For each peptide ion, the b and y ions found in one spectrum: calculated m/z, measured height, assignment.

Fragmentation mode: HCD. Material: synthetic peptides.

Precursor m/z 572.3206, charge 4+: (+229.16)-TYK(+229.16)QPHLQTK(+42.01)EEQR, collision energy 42
- 490.302 (rel. 999) "b4 2+"
- 426.273 (rel. 689) "b3 2+"
- 303.178 (rel. 240) "y2"
- 607.358 (rel. 170) "b6 2+"
- 175.119 (rel. 160) "y1"
- 405.241 (rel. 110) "b6 3+"
- 832.416 (rel. 110) "y6"
- 432.220 (rel. 80) "y3"
- 561.263 (rel. 80) "y4"
- 331.218 (rel. 70) "b1"
- 960.474 (rel. 70) "y7"
- 731.368 (rel. 60) "y5"
- 538.829 (rel. 50) "b5 2+"
- 1073.559 (rel. 40) "y8"
- 494.281 (rel. 30) "b2"
- 442.936 (rel. 20) "b7 3+"
- 485.622 (rel. 20) "b8 3+"
- 663.900 (rel. 20) "b7 2+"
- 778.453 (rel. 20) "b9 2+"
- 366.188 (rel. 10) "y5 2+"
- 727.930 (rel. 10) "b8 2+"
- 851.539 (rel. 10) "b3"
- 979.598 (rel. 10) "b4"

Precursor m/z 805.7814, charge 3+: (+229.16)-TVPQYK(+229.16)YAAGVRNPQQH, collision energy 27
- 1130.634 (rel. 999) "b16 2+"
- 993.529 (rel. 868) "y15 2+"
- 156.077 (rel. 738) "y1"
- 430.286 (rel. 619) "b2"
- 705.413 (rel. 381) "b8 2+"
- 588.363 (rel. 345) "b6 2+"
- 740.932 (rel. 297) "b9 2+"
- 799.442 (rel. 274) "y12 2+"
- 954.049 (rel. 274) "b13 2+"
- 669.895 (rel. 250) "b7 2+"
- 1043.063 (rel. 250) "y16 2+"
- 331.218 (rel. 226) "b1"
- 509.247 (rel. 226) "y4"
- 1006.518 (rel. 226) "y9"
- 1066.604 (rel. 226) "b15 2+"
- 897.027 (rel. 190) "b12 2+"
- 818.977 (rel. 167) "b11 2+"
- 935.481 (rel. 155) "y8"
- 769.443 (rel. 143) "b10 2+"
- 779.391 (rel. 143) "y6"
- 1077.555 (rel. 119) "y10"
- 1240.618 (rel. 107) "y11"
- 880.973 (rel. 95) "y13 2+"
- 623.290 (rel. 83) "y5"

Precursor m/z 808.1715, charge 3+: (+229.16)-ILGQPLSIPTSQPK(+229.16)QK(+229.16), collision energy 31
- 686.422 (rel. 999) "y8 2+"
- 641.418 (rel. 793) "b4"
- 891.548 (rel. 587) "y12 2+"
- 1371.836 (rel. 571) "y8"
- 456.338 (rel. 555) "b2"
- 343.254 (rel. 476) "b1"
- 958.645 (rel. 460) "y4"
- 479.826 (rel. 365) "y4 2+"
- 1051.671 (rel. 317) "b8"
- 938.587 (rel. 270) "b7"
- 587.371 (rel. 238) "y6 2+"
- 984.088 (rel. 238) "y14 2+"
- 504.334 (rel. 190) "y2"
- 1040.630 (rel. 174) "y15 2+"
- 786.480 (rel. 143) "y10 2+"
- 513.360 (rel. 127) "b3"
- 376.276 (rel. 111) "y1"
- 742.964 (rel. 111) "y9 2+"
- 851.555 (rel. 111) "b6"
- 1173.736 (rel. 95) "y6"
- 960.090 (rel. 79) "b14 2+"
- 543.855 (rel. 63) "y5 2+"
- 1274.783 (rel. 63) "y7"
- 1024.119 (rel. 48) "b15 2+"
- 1086.703 (rel. 48) "y5"
- 1249.772 (rel. 48) "b10"
- 1464.862 (rel. 48) "b12"
- 843.022 (rel. 32) "y11 2+"
- 861.592 (rel. 32) "y3"
- 955.577 (rel. 32) "y13 2+"
- 1571.952 (rel. 32) "y10"
- 1336.804 (rel. 16) "b11"
- 1484.920 (rel. 16) "y9"

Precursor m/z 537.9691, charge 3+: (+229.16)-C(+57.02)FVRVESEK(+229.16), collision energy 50
- 390.201 (rel. 999) "b1"
- 537.269 (rel. 629) "b2"
- 376.276 (rel. 460) "y1"
- 636.338 (rel. 230) "b3"
- 592.350 (rel. 150) "y3"
- 505.318 (rel. 100) "y2"
- 721.393 (rel. 100) "y4"
- 820.461 (rel. 80) "y5"
- 396.723 (rel. 70) "b4 2+"
- 446.257 (rel. 70) "b5 2+"
- 253.163 (rel. 50) "y2 2+"

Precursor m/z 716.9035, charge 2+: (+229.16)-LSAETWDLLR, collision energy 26
- 401.287 (rel. 999) "y3"
- 1032.520 (rel. 749) "b7"
- 175.119 (rel. 500) "y1"
- 343.254 (rel. 250) "b1"
- 1090.553 (rel. 250) "y9"

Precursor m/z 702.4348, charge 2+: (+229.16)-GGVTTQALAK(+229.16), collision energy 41
- 844.473 (rel. 999) "b7"
- 376.276 (rel. 909) "y1"
- 773.435 (rel. 859) "b6"
- 447.313 (rel. 749) "y2"
- 443.282 (rel. 629) "b3"
- 957.557 (rel. 559) "b8"
- 544.329 (rel. 539) "b4"
- 344.213 (rel. 500) "b2"
- 631.434 (rel. 460) "y4"
- 560.397 (rel. 420) "y3"
- 645.377 (rel. 340) "b5"
- 1028.594 (rel. 290) "b9"
- 961.588 (rel. 260) "y7"
- 287.192 (rel. 230) "b1"
- 759.493 (rel. 210) "y5"
- 860.540 (rel. 210) "y6"
- 1117.678 (rel. 70) "y9"

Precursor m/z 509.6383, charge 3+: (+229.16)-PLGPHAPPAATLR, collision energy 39
- 497.328 (rel. 999) "b3"
- 725.430 (rel. 559) "y7"
- 628.378 (rel. 549) "y6"
- 366.224 (rel. 460) "b5 2+"
- 363.219 (rel. 330) "y7 2+"
- 314.692 (rel. 270) "y6 2+"
- 731.440 (rel. 220) "b5"
- 594.381 (rel. 170) "b4"
- 531.325 (rel. 150) "y5"
- 175.119 (rel. 110) "y1"
- 796.468 (rel. 110) "y8"
- 440.307 (rel. 100) "b2"
- 460.288 (rel. 80) "y4"
- 802.477 (rel. 60) "b6"
- 401.742 (rel. 50) "b6 2+"
- 288.203 (rel. 20) "y2"
- 389.251 (rel. 20) "y3"
- 450.269 (rel. 20) "b7 2+"
- 933.526 (rel. 20) "y9"

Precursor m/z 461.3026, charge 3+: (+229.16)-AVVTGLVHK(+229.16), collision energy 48
- 400.276 (rel. 999) "b2"
- 376.276 (rel. 829) "y1"
- 301.207 (rel. 589) "b1"
- 657.413 (rel. 509) "b5"
- 499.344 (rel. 420) "b3"
- 513.335 (rel. 410) "y2"
- 257.171 (rel. 300) "y2 2+"
- 600.392 (rel. 270) "b4"
- 612.403 (rel. 70) "y3"
- 770.497 (rel. 50) "b6"

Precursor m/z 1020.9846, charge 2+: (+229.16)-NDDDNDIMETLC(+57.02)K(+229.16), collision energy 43
- 918.364 (rel. 999) "b6"
- 376.276 (rel. 420) "y1"
- 689.294 (rel. 420) "b4"
- 574.267 (rel. 410) "b3"
- 459.240 (rel. 390) "b2"
- 536.306 (rel. 370) "y2"
- 344.213 (rel. 250) "b1"
- 750.438 (rel. 160) "y4"
- 803.337 (rel. 160) "b5"
- 1031.448 (rel. 160) "b7"
- 649.390 (rel. 150) "y3"
- 879.481 (rel. 100) "y5"
- 1162.488 (rel. 90) "b8"
- 1010.521 (rel. 70) "y6"
- 1291.531 (rel. 70) "b9"
- 1123.605 (rel. 60) "y7"

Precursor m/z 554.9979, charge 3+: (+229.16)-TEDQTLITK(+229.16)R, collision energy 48
- 575.287 (rel. 999) "b3"
- 175.119 (rel. 729) "y1"
- 703.346 (rel. 370) "b4"
- 460.260 (rel. 340) "b2"
- 804.394 (rel. 240) "b5"
- 331.218 (rel. 230) "b1"
- 544.853 (rel. 130) "y7 2+"
- 917.478 (rel. 110) "b6"
- 633.424 (rel. 90) "y3"
- 746.509 (rel. 70) "y4"
- 859.593 (rel. 60) "y5"
- 266.692 (rel. 50) "y2 2+"
- 430.300 (rel. 50) "y5 2+"
- 744.937 (rel. 50) "b9 2+"
- 317.216 (rel. 40) "y3 2+"
- 373.758 (rel. 40) "y4 2+"
- 532.377 (rel. 40) "y2"
- 602.367 (rel. 40) "y8 2+"
- 960.640 (rel. 40) "y6"
- 480.824 (rel. 20) "y6 2+"
- 666.888 (rel. 20) "y9 2+"
- 1030.562 (rel. 20) "b7"
- 1203.726 (rel. 20) "y8"
- 1088.699 (rel. 10) "y7"